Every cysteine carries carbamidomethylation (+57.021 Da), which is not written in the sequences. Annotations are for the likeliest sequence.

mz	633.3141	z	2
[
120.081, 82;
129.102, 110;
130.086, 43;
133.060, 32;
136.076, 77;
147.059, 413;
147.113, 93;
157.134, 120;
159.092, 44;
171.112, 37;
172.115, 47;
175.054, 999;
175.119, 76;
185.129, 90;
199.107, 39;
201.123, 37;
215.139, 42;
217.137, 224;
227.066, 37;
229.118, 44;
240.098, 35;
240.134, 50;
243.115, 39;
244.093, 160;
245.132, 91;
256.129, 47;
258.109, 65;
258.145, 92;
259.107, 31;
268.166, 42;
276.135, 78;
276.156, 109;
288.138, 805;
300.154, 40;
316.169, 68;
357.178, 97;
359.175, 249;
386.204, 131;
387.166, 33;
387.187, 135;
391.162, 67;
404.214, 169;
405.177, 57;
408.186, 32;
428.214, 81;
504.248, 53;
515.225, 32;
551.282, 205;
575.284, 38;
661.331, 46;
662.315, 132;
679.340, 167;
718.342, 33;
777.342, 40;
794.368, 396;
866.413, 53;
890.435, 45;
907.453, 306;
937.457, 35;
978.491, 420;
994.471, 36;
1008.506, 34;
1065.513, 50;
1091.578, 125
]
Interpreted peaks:
120.081 imm F
129.102 y1-H2O
130.086 y1-NH3
147.059 a1
147.113 y1
157.134 int(LA-CO)
175.054 b1
185.129 int(LA)
201.123 int(LD-CO)
229.118 int(LD)
240.098 int(QE-H2O)
244.093 int(DQ)
258.109 int(QE)
258.145 y2-H2O
276.135 int(QF)
276.156 y2
288.138 b2
300.154 int(ALD)
357.178 int(LDQ)
359.175 b3
386.204 y3-H2O
387.166 int(FQE-H2O)
387.187 y3-NH3
391.162 int(DQF)
404.214 y3
405.177 int(FQE)
428.214 int(ALDQ)
504.248 int(LDQF)
551.282 y4
661.331 y5-H2O
662.315 y5-NH3
679.340 y5
777.342 y6-NH3
794.368 y6
907.453 y7
978.491 y8
1091.578 y9
Rank 1: [Carbamyl]-MLALDQFQEK
Confidence: 0.99
Alternatives: none
Chemical formula: C55H88N14O18S
Calculated monoisotopic mass: 1264.6122 Da
Mass error: +1.2 ppm
Matched intensity: 82%
Cleavages seen: 9 of 9
Source protein: Ubiquitin-like modifier-activating enzyme 6 (UBA6, A0AVT1)
Organism: Homo sapiens
Precursor neutral mass: 1264.614 Da
Residues the ladder does not order: none

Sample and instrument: The sample under study is from Homo sapiens. Conditions of this sample: clinical group: histologically normal; time: adult; material: monocytes; extract: basic reversed-phase peptide fractionation; method: basic reversed-phase fractionation, LTQ Orbitrap Elite; fraction: 15. Fragmentation by HCD.